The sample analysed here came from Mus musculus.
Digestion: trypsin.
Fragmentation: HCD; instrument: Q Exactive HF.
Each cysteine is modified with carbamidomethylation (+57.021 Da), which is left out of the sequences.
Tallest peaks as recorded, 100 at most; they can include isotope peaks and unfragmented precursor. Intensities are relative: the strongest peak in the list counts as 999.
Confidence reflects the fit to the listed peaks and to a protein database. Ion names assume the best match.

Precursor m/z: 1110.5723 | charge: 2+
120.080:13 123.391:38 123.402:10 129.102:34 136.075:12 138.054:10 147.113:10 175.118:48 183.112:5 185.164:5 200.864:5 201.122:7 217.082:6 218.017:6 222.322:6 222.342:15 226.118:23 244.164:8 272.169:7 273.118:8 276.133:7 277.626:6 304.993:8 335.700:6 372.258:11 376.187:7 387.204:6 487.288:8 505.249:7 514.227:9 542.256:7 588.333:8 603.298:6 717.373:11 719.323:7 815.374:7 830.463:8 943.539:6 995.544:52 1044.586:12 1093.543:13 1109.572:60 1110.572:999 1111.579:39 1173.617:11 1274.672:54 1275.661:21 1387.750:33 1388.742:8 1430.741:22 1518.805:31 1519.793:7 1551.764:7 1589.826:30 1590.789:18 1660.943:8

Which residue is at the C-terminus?
K = lysine.

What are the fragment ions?
129.10 y1-H2O+ | 147.11 y1+ | 244.16 y2+ | 372.26 y3+ | 387.20 internal AAMI | 487.29 y4+ | 542.26 b7-H2O+ | 588.33 y5+ | 717.37 y6+ | 815.37 b10-H2O+ | 830.46 y7+ | 943.54 y8+ | 1044.59 y9+ | 1110.57 p++ | 1173.62 y10+ | 1274.67 y11+ | 1387.75 y12+ | 1388.74 y12+ iso1 | 1518.81 y13+ | 1589.83 y14+

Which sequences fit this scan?
AVSGGSTAAMITETIIETDKPK
Reliability: 99%